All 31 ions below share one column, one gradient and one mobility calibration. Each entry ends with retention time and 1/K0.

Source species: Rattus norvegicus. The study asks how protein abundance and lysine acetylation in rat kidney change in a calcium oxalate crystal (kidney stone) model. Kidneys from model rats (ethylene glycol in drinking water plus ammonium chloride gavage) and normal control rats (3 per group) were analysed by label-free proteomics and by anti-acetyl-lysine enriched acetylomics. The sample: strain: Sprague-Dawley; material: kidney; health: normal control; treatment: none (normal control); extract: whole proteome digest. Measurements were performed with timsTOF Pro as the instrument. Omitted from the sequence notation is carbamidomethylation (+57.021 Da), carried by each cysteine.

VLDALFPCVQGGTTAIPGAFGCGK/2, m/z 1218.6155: 79.5 min, 1/K0 1.358
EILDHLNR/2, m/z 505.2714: 21.7 min, 1/K0 0.883
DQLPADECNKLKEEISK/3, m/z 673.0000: 33.6 min, 1/K0 0.878
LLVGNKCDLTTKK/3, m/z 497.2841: 15.4 min, 1/K0 0.809
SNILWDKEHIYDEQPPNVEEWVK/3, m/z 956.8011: 66.7 min, 1/K0 1.053
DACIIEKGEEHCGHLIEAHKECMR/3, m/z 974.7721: 22.3 min, 1/K0 1.111
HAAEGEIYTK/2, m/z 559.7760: 8.6 min, 1/K0 0.892
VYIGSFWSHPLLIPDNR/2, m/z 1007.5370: 78.8 min, 1/K0 1.281
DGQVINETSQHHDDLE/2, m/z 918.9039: 18.5 min, 1/K0 1.149
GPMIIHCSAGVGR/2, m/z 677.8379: 22.7 min, 1/K0 1.021
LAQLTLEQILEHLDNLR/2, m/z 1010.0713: 82.0 min, 1/K0 1.297
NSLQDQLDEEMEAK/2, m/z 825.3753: 47.4 min, 1/K0 1.095
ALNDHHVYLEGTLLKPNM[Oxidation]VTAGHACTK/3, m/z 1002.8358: 37.3 min, 1/K0 1.123
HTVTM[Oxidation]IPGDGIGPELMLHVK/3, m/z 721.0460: 61.2 min, 1/K0 1.013
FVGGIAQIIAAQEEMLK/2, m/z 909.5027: 81.2 min, 1/K0 1.173
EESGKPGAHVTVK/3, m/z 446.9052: 7.5 min, 1/K0 0.835
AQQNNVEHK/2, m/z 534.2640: 4.3 min, 1/K0 0.859
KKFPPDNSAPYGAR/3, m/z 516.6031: 12.6 min, 1/K0 0.849
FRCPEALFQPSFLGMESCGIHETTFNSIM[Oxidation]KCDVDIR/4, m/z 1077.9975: 76.4 min, 1/K0 1.189
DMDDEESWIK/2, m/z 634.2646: 44.1 min, 1/K0 0.955
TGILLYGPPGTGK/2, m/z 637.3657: 52.4 min, 1/K0 0.970
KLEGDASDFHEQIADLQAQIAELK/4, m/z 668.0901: 77.0 min, 1/K0 0.937
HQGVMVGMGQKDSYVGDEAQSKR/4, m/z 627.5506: 19.0 min, 1/K0 0.955
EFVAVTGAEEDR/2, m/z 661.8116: 30.4 min, 1/K0 0.965
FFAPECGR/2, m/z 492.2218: 25.9 min, 1/K0 0.840
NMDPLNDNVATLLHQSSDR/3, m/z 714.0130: 63.2 min, 1/K0 0.994
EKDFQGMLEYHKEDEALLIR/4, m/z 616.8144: 52.9 min, 1/K0 0.913
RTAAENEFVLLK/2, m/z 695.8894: 43.1 min, 1/K0 1.048
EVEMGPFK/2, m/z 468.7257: 35.3 min, 1/K0 0.801
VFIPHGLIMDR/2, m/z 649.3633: 55.0 min, 1/K0 0.972
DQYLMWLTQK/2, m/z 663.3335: 71.1 min, 1/K0 0.975